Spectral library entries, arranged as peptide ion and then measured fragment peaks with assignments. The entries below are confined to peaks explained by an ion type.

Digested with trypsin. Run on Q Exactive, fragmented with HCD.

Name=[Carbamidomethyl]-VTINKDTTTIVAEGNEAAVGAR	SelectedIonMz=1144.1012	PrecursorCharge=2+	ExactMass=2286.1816
#mz,Rel. Int.,annotation
175.119,206,y(1)
240.134,412,b(2)-18
243.145,138,NK internal
258.145,290,b(2)
303.177,304,y(3)
353.218,412,b(3)-18
485.272,194,b(4)
728.396,438,b(6)
829.445,176,b(7)
844.424,672,y(9)
901.958,136,y(18)(2+)
930.489,162,b(8)
958.989,294,y(19)(2+)
973.468,362,y(10)
1015.534,305,y(20)(2+)
1044.507,999,y(11)
1066.046,144,y(21)(2+)
1126.606,341,b(10)-18
1135.089,451,parent-18(2+)
1135.587,753,parent-17(2+)
1243.691,139,b(11)
1256.654,406,y(13)
1357.711,453,y(14)
1458.749,401,y(15)
1559.797,497,y(16)
1674.828,770,y(17)
1802.911,175,y(18)
1916.971,286,y(19)
P(correct): 0.90

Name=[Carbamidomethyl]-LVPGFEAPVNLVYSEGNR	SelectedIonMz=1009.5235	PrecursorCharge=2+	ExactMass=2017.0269
#mz,Rel. Int.,annotation
143.118,418,a(1)
155.081,77,PG internal
242.186,854,a(2)
270.181,182,b(2)
277.118,28,FE internal
302.149,124,PGF internal
346.183,63,y(3)
348.155,36,FEA internal
431.192,253,PGFE internal
475.228,44,y(4)
502.229,419,PGFEA internal
562.256,103,y(5)
624.322,32,y(11)(2+)
659.837,27,y(12)(2+)
725.319,179,y(6)
824.388,127,y(7)
865.924,33,y(16)-18(2+)
866.423,64,y(16)-17(2+)
874.933,999,y(16)(2+)
924.468,35,y(17)(2+)
937.472,58,y(8)
1051.515,98,y(9)
1150.586,35,y(10)
1247.637,794,y(11)
1318.674,235,y(12)
1447.719,109,y(13)
1651.808,41,y(15)
1748.858,792,y(16)
P(correct): 0.85